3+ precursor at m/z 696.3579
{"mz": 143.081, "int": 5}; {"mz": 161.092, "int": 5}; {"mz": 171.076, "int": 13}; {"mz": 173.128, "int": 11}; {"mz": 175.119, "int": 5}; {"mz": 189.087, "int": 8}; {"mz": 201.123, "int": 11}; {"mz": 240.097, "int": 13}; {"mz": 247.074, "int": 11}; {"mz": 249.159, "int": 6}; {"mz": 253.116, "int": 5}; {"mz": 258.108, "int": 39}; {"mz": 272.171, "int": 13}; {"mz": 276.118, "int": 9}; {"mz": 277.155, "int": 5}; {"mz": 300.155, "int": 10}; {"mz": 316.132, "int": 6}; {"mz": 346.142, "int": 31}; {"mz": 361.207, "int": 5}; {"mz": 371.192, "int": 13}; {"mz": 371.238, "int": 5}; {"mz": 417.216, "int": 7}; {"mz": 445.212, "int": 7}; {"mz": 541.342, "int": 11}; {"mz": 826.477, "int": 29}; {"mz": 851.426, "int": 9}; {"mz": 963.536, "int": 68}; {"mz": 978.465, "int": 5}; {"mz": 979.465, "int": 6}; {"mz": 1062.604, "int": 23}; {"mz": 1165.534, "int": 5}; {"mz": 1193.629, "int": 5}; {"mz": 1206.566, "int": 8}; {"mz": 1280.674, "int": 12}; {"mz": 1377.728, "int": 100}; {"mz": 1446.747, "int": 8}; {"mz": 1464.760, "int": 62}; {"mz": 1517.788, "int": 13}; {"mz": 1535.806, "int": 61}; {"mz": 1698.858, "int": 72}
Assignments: 161.092 -> a2, 171.076 -> b2-H2O, 173.128 -> internal SL-CO, 175.119 -> y1, 189.087 -> b2, 201.123 -> internal SL, 249.159 -> internal LY-CO, 258.108 -> b3-H2O, 272.171 -> y2, 276.118 -> b3, 277.155 -> internal LY, 316.132 -> internal PSM, 371.192 -> b4-H2O, 371.238 -> y3, 541.342 -> y5, 826.477 -> y8, 963.536 -> y9, 1062.604 -> y10, 1280.674 -> y12, 1377.728 -> y13, 1446.747 -> y14-H2O, 1464.760 -> y14, 1517.788 -> y15-H2O, 1535.806 -> y15, 1698.858 -> y16
Interpretation: STSLYASPSMVHEGVAVVPR [almost certain]
Modified residues: none; Molecular formula: C91H147N25O29S; Calculated mass: 2086.0517 Da; Mass error: +0.1 ppm; Share of listed intensity explained: 82%; Backbone bonds with an ion: 14 of 19; From protein: Serine/threonine-protein kinase/endoribonuclease IRE1 (ERN1, O75460); Protein's organism: Homo sapiens; Measured neutral mass: 2086.052 Da; Termini: one end was not made by the enzyme; Residues whose order the peaks leave open: S1-T2, S9-M10, E13-V15, A16-V17

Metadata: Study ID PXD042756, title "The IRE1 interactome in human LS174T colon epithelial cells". Sample source (organism): Homo sapiens. Sample details: strain: LS174T; material: colon epithelial cell line. Enzyme: trypsin. What were the spectra measured on? Q Exactive. Fragment peaks have been charge-reduced to 1+ wherever their charge could be determined.